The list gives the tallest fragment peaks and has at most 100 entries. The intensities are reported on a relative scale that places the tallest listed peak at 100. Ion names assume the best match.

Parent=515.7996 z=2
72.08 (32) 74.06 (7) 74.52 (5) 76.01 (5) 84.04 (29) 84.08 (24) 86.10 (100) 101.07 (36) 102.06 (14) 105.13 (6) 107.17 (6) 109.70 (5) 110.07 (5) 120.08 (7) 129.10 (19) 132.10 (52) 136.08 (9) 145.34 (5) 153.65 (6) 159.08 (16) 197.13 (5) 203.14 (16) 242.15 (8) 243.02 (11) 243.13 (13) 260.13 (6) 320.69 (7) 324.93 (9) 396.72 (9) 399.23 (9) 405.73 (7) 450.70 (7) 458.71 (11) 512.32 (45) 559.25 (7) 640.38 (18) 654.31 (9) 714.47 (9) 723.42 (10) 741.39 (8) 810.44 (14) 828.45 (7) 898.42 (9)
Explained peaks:
132.10  y(1) +L
203.14  y(2) +A
399.23  b(3) +REL
512.32  b(4) +I
640.38  b(5) +Q
320.69  b(5)++
828.45  b(7) +TS
723.42  b(6)-H2O
810.44  b(7)-H2O
405.73  b(7)-H2O++
159.08  int SA
242.15  int IQ
243.13  int EL
74.06  Imm-T
84.04  Imm-E-H2O
86.10  Imm-L/I
101.07  Imm-Q
102.06  Imm-E
Peptide: RELIQTSAL, firm
Formula: C44H79N13O15; Calculated monoisotopic mass: 1029.5819 Da; Precursor error: +2.7 ppm; Bonds covered: 5 of 8; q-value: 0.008; Neutral mass: 1029.585 Da

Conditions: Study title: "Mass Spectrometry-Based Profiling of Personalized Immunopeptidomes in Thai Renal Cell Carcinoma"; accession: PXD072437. Material from Homo sapiens was analysed. The sample: material: kidney tumour tissue; clinical group: renal cell carcinoma; extract: HLA class I immunopeptides (W6/32 immunoprecipitation); fraction: 3. The samples were not digested with a protease. Data acquired on Q Exactive HF.